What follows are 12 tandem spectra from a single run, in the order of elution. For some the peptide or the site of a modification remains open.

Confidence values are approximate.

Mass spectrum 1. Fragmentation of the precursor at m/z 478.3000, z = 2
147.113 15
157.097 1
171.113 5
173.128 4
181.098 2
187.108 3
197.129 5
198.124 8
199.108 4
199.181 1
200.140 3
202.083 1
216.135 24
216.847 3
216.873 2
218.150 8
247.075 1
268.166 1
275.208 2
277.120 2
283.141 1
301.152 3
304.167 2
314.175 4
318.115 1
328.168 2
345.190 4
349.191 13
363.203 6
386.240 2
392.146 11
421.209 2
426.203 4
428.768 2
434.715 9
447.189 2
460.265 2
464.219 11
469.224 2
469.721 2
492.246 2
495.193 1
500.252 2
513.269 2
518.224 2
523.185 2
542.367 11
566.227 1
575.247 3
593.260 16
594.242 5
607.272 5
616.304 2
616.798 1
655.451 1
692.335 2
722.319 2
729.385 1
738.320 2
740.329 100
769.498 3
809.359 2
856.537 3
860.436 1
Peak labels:
y1: 147.113
b2: 187.108
y2: 275.208
b3-H2O: 283.141
b3: 301.152
y8 2+: 428.768
y5: 542.367
y6: 655.451
y7: 769.498
y8: 856.537
Plausible peptides:
* VSNIPAVKK 0.70
* VSNLPAVKK 0.20
Mass alone cannot separate the I and L versions.

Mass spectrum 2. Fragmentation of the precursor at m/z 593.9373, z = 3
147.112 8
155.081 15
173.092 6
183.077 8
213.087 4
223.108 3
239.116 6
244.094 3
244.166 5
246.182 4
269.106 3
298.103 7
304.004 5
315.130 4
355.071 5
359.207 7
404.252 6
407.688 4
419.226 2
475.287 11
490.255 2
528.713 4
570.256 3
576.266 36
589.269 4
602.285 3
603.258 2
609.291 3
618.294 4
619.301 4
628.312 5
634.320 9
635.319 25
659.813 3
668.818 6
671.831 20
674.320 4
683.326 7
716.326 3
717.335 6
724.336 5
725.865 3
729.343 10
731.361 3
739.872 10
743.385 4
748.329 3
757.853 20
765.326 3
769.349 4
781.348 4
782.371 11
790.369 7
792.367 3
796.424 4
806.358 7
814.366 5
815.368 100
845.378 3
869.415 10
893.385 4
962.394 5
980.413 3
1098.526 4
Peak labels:
y1: 147.112
a2: 173.092
b2-H2O: 183.077
y2: 246.182
b3-H2O: 298.103
int(ADQ): 315.130
y4: 404.252
y5: 475.287
y11-H2O 2+: 609.291
y11 2+: 618.294
y6: 635.319
y12-H2O 2+: 659.813
y12 2+: 668.818
y13-NH3 2+: 724.336
b7-H2O: 765.326
y14-H2O 2+: 781.348
y7: 782.371
y14 2+: 790.369
y8: 869.415
b8-H2O: 893.385
b9-H2O: 980.413
y10: 1098.526
Plausible peptides:
* EADQTHTQSFC[Carbamidomethyl]ASAVK 0.99

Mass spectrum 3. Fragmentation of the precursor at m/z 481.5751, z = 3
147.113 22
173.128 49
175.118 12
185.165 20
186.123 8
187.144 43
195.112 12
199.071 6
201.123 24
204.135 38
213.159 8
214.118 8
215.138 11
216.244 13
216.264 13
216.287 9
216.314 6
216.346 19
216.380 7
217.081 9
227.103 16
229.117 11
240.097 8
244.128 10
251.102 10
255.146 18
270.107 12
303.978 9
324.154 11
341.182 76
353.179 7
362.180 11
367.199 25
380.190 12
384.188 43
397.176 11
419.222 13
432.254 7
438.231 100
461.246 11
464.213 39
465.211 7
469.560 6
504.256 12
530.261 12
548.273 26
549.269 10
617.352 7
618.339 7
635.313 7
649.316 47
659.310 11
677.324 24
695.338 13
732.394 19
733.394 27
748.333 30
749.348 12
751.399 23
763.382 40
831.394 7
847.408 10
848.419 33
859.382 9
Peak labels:
y1: 147.113
y2-NH3: 201.123
a2: 215.138
b3-H2O: 362.180
b3: 380.190
y4: 419.222
b4-H2O: 461.246
y5-H2O: 530.261
y5: 548.273
y6: 649.316
b6-H2O: 677.324
b6: 695.338
Plausible peptides:
* EIHVSEVTENSAK 0.99

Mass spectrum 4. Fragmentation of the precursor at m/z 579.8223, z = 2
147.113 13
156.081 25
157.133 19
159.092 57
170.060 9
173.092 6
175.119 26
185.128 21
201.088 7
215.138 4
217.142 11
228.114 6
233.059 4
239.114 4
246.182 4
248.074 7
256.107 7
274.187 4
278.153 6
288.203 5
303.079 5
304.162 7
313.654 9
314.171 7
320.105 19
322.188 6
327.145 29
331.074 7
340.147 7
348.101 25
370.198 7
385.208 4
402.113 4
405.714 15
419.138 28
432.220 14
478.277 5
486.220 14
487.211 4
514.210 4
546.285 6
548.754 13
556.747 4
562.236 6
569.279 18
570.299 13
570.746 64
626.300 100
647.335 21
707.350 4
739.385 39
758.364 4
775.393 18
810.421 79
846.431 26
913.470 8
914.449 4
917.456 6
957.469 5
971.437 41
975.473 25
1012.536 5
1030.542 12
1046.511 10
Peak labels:
y1: 147.113
y2: 246.182
b5-NH3: 514.210
b9: 913.470
b10: 1012.536
y10: 1030.542
Plausible peptides:
* KGDETPLTAVK 0.90
Probable co-eluting peptide: LAEAQTEELR (2+), giving y1 175.119, b2 185.128, y2 288.203, b3 314.171, b4 385.208, y4 546.285, y5 647.335, y6 775.393, y7 846.431, y8 975.473, y9 1046.511

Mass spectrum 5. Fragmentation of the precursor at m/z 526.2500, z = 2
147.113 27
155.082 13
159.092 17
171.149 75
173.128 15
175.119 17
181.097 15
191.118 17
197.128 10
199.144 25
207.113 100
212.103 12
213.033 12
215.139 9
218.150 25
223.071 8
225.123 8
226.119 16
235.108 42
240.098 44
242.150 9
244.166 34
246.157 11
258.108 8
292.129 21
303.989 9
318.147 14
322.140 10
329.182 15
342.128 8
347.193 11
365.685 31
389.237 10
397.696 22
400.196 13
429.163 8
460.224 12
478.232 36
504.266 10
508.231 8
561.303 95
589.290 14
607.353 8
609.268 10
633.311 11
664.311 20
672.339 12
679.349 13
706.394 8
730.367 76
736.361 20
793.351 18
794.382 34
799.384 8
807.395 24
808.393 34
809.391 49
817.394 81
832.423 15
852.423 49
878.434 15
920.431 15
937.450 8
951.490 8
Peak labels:
y1: 147.113
a2: 207.113
b2: 235.108
b3: 322.140
int(PED): 342.128
y6 2+: 365.685
y3: 389.237
y7-H2O 2+: 400.196
int(SPED): 429.163
y4: 504.266
y5: 633.311
y6: 730.367
y7-H2O: 799.384
y7: 817.394
Plausible peptides:
* AYSPEDLEK 0.99
Probable co-eluting peptide: EQEWMEAK (2+), giving y2 218.150, b2 258.108, y3 347.193, y4 478.232, y5 664.311, y6 793.351

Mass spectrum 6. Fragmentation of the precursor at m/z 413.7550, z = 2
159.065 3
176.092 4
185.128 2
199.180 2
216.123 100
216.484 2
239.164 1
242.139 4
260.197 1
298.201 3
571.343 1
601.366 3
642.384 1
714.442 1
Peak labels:
b2: 185.128
y2: 260.197
y5: 571.343
y6: 642.384
Plausible peptides:
* LAAPVDLK 0.90

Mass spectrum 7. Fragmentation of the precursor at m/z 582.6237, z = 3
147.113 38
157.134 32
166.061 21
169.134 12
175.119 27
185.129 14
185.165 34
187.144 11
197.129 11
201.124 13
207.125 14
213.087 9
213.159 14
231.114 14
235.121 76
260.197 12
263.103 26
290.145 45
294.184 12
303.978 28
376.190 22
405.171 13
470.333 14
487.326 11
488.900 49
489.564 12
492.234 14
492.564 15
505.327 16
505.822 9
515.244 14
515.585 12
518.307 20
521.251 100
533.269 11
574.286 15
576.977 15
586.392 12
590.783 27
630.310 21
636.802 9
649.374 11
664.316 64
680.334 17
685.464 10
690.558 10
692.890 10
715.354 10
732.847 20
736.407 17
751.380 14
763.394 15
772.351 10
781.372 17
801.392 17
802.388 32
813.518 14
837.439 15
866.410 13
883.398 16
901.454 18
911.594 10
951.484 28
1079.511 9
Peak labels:
a2: 157.134
y1: 175.119
b2: 185.129
y2: 290.145
y6 2+: 376.190
y3: 405.171
y13 3+: 488.900
y14 3+: 521.251
y4: 533.269
y11 2+: 590.783
y12 2+: 664.316
y5: 680.334
y13 2+: 732.847
y6: 751.380
y14 2+: 781.372
y10: 1079.511
Plausible peptides:
* AIPHFTAAADAFKDDR 0.99

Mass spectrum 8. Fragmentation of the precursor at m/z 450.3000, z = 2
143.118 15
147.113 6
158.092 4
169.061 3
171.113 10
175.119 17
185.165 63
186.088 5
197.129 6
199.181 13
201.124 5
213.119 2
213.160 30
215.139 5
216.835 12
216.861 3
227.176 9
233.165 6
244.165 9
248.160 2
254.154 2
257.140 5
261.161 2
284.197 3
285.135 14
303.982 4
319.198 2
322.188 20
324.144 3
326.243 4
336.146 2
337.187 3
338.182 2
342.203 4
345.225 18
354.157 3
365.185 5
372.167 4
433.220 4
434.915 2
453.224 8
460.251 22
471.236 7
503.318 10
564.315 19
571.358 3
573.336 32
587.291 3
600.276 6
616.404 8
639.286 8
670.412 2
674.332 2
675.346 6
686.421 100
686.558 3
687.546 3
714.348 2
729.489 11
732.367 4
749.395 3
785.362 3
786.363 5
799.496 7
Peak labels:
a2: 143.118
y1: 147.113
b2: 171.113
y2: 248.160
b3: 284.197
y3: 319.198
y5: 503.318
y6: 616.404
y7: 729.489
Plausible peptides:
* AVLLALATK 0.90
Probable co-eluting peptide: HFSVEGQLEFR (3+), giving y1 175.119, b2 285.135, y2 322.188, b3 372.167, b4 471.236, y4 564.315, b5 600.276, y6 749.395, b7 785.362

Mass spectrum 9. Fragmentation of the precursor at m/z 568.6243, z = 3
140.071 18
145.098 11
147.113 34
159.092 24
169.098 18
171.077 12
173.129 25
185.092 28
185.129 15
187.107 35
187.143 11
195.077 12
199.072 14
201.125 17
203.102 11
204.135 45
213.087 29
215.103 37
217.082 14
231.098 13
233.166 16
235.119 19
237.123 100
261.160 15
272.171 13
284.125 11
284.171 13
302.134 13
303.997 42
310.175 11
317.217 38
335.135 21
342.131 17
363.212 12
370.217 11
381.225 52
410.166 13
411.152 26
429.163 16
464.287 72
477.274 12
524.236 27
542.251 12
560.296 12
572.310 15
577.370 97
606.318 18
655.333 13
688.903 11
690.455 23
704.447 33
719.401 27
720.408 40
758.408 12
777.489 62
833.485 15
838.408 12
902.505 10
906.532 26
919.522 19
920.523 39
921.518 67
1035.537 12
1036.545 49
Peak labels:
y1: 147.113
imm. W: 159.092
a2: 237.123
y2: 284.171
y3-H2O: 363.212
y3: 381.225
y6: 704.447
y8-NH3: 902.505
Plausible peptides:
* TYNGYWNTPLLPHK 0.90

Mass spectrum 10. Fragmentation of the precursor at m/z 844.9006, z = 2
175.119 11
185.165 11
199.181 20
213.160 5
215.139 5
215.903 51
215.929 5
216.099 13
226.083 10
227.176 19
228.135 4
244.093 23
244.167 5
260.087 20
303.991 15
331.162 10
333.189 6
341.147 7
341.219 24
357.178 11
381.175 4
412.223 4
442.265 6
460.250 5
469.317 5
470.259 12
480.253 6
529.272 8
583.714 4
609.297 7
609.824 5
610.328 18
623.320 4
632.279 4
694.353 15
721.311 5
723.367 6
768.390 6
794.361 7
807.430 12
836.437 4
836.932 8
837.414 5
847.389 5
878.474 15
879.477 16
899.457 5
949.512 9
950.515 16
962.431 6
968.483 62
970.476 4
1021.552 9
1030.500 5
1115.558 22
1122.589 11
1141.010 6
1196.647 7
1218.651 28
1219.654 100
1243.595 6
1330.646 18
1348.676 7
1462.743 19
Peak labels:
y1: 175.119
b3: 260.087
y3: 333.189
b4-H2O: 341.147
y4: 480.253
y5: 609.297
b7: 721.311
y8: 968.483
y9: 1115.558
y10: 1243.595
y11: 1330.646
Plausible peptides:
* SGDVSQFPYVEFTGR 0.99
Probable co-eluting peptide: IINEPTAAAIAYGLDR (2+), giving b2 227.176, b3 341.219, y4 460.250, b4 470.259, y6 694.353, y7 807.430, y8 878.474, y9 949.512, y12 1218.651

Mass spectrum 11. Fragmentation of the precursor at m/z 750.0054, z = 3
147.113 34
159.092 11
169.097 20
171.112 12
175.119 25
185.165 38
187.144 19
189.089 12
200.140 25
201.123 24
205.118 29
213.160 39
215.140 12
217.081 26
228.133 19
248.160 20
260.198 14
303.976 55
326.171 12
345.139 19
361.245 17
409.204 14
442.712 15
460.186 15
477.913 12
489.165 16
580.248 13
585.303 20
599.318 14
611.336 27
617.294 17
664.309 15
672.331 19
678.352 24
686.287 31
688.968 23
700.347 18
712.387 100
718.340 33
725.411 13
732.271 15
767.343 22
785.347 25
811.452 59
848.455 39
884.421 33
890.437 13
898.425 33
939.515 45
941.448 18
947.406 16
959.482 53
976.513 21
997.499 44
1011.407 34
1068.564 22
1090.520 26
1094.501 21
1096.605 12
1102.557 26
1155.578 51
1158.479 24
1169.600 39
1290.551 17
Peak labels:
y1: 147.113
y2: 260.198
b5: 617.294
b6: 718.340
y8-CH4SO: 947.406
b8: 959.482
y8: 1011.407
b9: 1090.520
y9: 1158.479
Plausible peptides:
* KMEDLTLQMFNM[Oxidation]EDDMLK 0.65
* KMEDLTLQMFNMEDDM[Oxidation]LK 0.20
The peaks do not settle the modification site.

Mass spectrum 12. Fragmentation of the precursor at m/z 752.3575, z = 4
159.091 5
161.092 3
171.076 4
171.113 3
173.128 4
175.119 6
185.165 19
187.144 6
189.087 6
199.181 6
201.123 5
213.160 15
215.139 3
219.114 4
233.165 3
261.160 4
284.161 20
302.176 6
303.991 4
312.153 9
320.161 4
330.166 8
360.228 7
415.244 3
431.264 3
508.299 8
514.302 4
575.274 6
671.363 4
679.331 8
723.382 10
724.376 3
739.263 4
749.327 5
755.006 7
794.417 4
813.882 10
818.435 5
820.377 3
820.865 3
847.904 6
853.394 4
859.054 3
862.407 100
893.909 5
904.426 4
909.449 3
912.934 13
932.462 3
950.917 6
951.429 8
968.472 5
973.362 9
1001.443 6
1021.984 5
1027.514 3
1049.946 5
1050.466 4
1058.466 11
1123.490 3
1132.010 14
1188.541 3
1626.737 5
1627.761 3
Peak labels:
a2: 161.092
b2-H2O: 171.076
y1: 175.119
b2: 189.087
b3-H2O: 284.161
b3: 302.176
int(IDT-H2O): 312.153
int(IDT): 330.166
y4: 508.299
y5: 671.363
y18 3+: 755.006
y6: 818.435
y13 2+: 820.377
y14 2+: 893.909
y15 2+: 950.917
y16 2+: 1001.443
y17-NH3 2+: 1049.946
y17 2+: 1058.466
y18-NH3 2+: 1123.490
y18 2+: 1132.010
y19 2+: 1188.541
Plausible peptides:
* STLIDTLFNTNFEDHESSHFYPHVR 0.99

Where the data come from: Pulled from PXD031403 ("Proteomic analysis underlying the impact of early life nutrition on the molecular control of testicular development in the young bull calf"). The biological material was derived from Bos taurus. Conditions of this sample: material: testes parenchyma. Peptides were produced with trypsin as the protease. Fragmentation was carried out by HCD, with Q Exactive as the instrument.